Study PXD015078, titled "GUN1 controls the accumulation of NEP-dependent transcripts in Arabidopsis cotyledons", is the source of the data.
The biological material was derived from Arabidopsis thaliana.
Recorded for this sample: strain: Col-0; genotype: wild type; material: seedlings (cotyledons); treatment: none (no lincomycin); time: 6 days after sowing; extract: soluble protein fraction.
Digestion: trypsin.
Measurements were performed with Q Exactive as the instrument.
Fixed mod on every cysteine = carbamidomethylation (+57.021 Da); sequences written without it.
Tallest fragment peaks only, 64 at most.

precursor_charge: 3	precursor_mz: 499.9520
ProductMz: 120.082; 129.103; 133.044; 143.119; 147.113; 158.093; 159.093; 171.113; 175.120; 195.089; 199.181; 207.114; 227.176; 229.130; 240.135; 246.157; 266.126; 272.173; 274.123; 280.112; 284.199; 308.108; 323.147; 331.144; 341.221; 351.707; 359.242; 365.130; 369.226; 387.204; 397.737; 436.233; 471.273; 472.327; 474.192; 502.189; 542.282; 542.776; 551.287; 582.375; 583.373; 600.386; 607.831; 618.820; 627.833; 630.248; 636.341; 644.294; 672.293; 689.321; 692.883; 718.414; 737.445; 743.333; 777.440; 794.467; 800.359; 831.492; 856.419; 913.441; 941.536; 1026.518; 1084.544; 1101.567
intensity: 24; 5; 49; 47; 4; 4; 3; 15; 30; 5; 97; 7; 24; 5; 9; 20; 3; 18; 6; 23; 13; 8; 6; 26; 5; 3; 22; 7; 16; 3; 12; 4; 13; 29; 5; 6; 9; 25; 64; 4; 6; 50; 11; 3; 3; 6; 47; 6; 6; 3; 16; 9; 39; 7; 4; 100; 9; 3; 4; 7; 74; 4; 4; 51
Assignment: ILGICFGHQIIAR (99%)
Elemental formula: C68H112N20O16S
Monoisotopic mass: 1496.8286 Da
Error: +3.7 ppm
Explained intensity: 87%
Bond coverage: 12 of 12
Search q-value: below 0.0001
Protein match: Gamma-glutamyl peptidase 1 (GGP1, Q9M0A7)
Observed mass: 1496.834 Da
Stretches of unproven order: none
Peaks accounted for:
- F immonium, 120.082
- C(cam) immonium, 133.044
- internal-LG-CO, 143.119
- y1-NH3, 158.093
- internal-LG, 171.113
- y1, 175.120
- internal-GH, 195.089
- a2, 199.181
- b2, 227.176
- y2-NH3, 229.130
- y2, 246.157
- internal-HQ, 266.126
- internal-IC, 274.123
- internal-CF-CO, 280.112
- b3, 284.199
- internal-CF, 308.108
- internal-GHQ, 323.147
- internal-GIC, 331.144
- y3, 359.242
- internal-CFG, 365.130
- y6++, 369.226
- y7++, 397.737
- internal-GHQI, 436.233
- y8++, 471.273
- y4, 472.327
- internal-CFGH, 502.189
- y9-NH3++, 542.776
- y9++, 551.287
- y5, 600.386
- y10++, 607.831
- y11-NH3++, 627.833
- y11++, 636.341
- y12++, 692.883
- y6, 737.445
- y7-NH3, 777.440
- y7, 794.467
- y8, 941.536
- b9, 1026.518
- y9-NH3, 1084.544
- y9, 1101.567